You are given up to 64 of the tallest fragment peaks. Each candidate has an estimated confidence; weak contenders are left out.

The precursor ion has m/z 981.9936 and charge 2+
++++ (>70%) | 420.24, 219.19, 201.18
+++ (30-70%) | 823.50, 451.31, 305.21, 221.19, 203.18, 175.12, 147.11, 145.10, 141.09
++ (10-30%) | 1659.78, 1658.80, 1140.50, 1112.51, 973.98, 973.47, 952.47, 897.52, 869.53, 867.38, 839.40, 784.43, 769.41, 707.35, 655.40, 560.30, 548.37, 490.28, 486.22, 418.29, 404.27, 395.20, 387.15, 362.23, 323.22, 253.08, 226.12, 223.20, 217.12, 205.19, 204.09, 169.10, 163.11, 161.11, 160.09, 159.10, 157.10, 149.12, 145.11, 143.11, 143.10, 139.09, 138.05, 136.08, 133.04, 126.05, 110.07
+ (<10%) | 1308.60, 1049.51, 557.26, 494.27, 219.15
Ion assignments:
420.24	b1
451.31	y1
823.50	y5
1140.50	b7
707.35	b4
655.40	y3
867.38	b5
973.47	precursor-NH3²⁺
560.30	b3-H2O
133.04	Imm-C(cam)
1308.60	b9
Assignment: [iTRAQ8plex]-DTGEC[Carbamidomethyl]LC[Carbamidomethyl]PAGFK[iTRAQ8plex], probability 99%
Mods: an iTRAQ 8-plex tag on the N-terminus, carbamidomethylation on C5, carbamidomethylation on C7 and an iTRAQ 8-plex tag on K12
Chemical formula: C70[13C]14H135N21[15N]2O26S2
Explained intensity: 21%
Cleavages seen: 6 of 11
Source protein: Putative multiple epidermal growth factor-like domains protein 6 isoform X6 (C7M84_003530, A0A3R7NFP6)
Precursor neutral mass: 1961.973 Da
Stretches of unproven order: T2-E4, L6-C7, P8-A9, G10-F11

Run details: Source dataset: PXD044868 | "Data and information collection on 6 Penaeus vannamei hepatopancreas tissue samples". Biological source: Penaeus vannamei. Sample conditions: material: hepatopancreas; treatment: white spot syndrome virus infection; time: 12 h post infection. The digest was prepared with trypsin. Instrument used: Q Exactive HF.